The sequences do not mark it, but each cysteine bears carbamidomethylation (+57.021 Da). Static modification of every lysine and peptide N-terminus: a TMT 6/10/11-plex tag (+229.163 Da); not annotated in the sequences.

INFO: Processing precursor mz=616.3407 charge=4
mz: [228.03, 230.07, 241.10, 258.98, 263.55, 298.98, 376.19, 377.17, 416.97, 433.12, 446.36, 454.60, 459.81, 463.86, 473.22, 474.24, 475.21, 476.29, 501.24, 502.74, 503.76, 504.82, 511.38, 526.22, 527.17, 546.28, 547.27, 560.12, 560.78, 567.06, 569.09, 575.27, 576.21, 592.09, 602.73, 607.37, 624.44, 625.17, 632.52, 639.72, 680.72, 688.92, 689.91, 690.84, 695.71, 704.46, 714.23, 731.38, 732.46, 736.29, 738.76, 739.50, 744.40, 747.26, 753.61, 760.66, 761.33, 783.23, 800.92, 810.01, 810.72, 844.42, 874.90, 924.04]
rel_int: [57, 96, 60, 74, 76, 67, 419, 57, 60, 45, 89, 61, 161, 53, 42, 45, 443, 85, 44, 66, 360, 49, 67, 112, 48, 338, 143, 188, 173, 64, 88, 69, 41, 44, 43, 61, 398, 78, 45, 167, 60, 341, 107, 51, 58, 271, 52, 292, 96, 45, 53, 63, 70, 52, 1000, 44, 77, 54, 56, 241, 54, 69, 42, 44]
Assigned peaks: y1 +K 376.19, y2 +V 475.21, y3 +A 546.28, y5 +NA 731.38, y6 +L 844.42, b6^2 446.36, b7^2 +D 503.76, b8^2 +I 560.12, b9^2 +Q 624.44, b10^2 +E 688.92, b11^2 +E 753.61, b12^2 +I 810.01, b3-H3PO4 526.22, b3-H3PO4^2 263.55, b8-H3PO4^2 511.38, b9-H3PO4^2 575.27, b10-H3PO4^2 639.72, b11-H3PO4^2 704.46, y1 M+1 377.17, y2 M+1 476.29, b3-H3PO4 M+1 527.17, y3 M+1 547.27, y5 M+1 732.46
Peptide call: RAS[+79.9663]PVADIQEEILNAAVK [high, 99%]
Molecular formula: C99[13C]8H183N26[15N]2O35P
Explained intensity: 67%

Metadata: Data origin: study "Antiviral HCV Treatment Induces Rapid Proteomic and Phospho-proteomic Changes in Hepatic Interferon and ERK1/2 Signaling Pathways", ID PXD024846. Species of origin: Homo sapiens. Recorded for this sample: material: liver biopsy; clinical group: chronic hepatitis C virus infection; treatment: before and after direct-acting antiviral therapy mixed in TMT plex. Source instrument: Orbitrap Fusion. MS2 resolution: low (0.5 m/z tolerance).